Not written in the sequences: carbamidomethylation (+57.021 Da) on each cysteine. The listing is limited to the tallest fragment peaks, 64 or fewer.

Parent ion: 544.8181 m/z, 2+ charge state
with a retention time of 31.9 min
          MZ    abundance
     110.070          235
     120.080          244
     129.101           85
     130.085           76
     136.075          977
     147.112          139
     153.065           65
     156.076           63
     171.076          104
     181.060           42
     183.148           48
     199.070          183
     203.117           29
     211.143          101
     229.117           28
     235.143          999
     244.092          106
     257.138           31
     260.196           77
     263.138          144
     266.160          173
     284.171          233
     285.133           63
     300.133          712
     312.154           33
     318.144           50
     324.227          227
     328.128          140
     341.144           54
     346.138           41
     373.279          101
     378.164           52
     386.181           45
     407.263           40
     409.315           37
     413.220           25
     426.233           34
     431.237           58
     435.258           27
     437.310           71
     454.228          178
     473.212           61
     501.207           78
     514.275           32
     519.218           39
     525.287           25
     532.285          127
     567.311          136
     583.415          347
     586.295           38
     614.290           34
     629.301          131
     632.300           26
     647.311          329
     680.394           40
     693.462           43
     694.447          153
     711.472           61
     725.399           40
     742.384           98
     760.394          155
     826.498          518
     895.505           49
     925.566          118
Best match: YVDQPLLIK
Posterior probability: 99%
Alternatives: nothing close
PTMs: none; Calculated mass: 1087.6277 Da; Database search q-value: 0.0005; Protein's organism: Flavobacterium johnsoniae
Assignments: 235.14 is a2; 136.08 is Y immonium; 826.50 is y7; 583.42 is y5; 324.23 is int PLL; 454.23 is int DQPL; 694.45 is y6-NH3; 263.14 is b2; 147.11 is y1; 925.57 is y8; 244.09 is int DQ; 373.28 is y3; 211.14 is int PL; 129.10 is y1-H2O; 260.20 is y2; 130.09 is y1-NH3; 437.31 is int PLLI; 711.47 is y6; 341.14 is int DQP; 378.16 is b3; 183.15 is int PL-CO

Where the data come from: The sample comes from Flavobacterium johnsoniae UW101. The protease here was trypsin. The instrument was Orbitrap Fusion Lumos.